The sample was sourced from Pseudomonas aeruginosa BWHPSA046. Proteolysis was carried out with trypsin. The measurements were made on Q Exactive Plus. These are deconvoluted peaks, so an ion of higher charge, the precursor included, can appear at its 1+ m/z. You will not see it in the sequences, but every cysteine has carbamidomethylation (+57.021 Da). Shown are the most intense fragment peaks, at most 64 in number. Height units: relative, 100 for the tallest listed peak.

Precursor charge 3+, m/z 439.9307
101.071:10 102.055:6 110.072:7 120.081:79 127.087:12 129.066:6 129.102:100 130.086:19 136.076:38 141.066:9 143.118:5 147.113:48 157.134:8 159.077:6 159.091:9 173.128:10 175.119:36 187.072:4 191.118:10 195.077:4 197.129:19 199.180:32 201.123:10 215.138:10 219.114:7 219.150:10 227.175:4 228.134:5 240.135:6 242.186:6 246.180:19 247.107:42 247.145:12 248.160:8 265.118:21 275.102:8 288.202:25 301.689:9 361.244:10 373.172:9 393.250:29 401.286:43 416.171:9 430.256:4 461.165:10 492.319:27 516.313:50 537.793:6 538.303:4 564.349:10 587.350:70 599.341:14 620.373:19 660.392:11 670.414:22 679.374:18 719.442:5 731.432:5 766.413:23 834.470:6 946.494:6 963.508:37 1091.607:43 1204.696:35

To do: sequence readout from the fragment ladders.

The precursor at m/z 439.9307 with charge 3+ has a neutral mass of 1316.770 Da.

The y ions, taken from the C-terminus, build up from water plus a proton (19.018):
y1 147.113: +128.095 = K
y2 246.180: +99.067 = V
y3 393.250: +147.070 = F
y4 492.319: +99.069 = V
y5 620.373: +128.054 = Q
y6 719.442: +99.069 = V
y7 834.470: +115.028 = D
y8 963.508: +129.038 = E
y9 1091.607: +128.099 = K
y10 1204.696: +113.089 = L/I
Spacing between the final y ion and MH+: 113.08 = L/I

b-ion ladder, read starting at the N-terminus, from a single proton (1.007):
b2 227.175: +226.168 = a gap consistent with L/I + L/I
b? 599.341: +372.166 = a gap consistent with W + W

ILKEDVQVFVK matches; calculated mass 1316.770 Da. The masses do not tell L from I, so that choice is not read from the ladders.

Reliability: confident, 99%
Labelled peaks:
mz,ion
147.113,y1
246.180,y2
393.250,y3
197.129,y3^2
492.319,y4
620.373,y5
719.442,y6
834.470,y7
963.508,y8
1091.607,y9
1204.696,y10
227.175,b2
599.341,b5
129.102,y1-H2O
130.086,y1-NH3
946.494,y8-NH3
537.793,y9-NH3^2
199.180,a2
373.172,internal KED
101.071,imm Q
102.055,imm E
120.081,imm F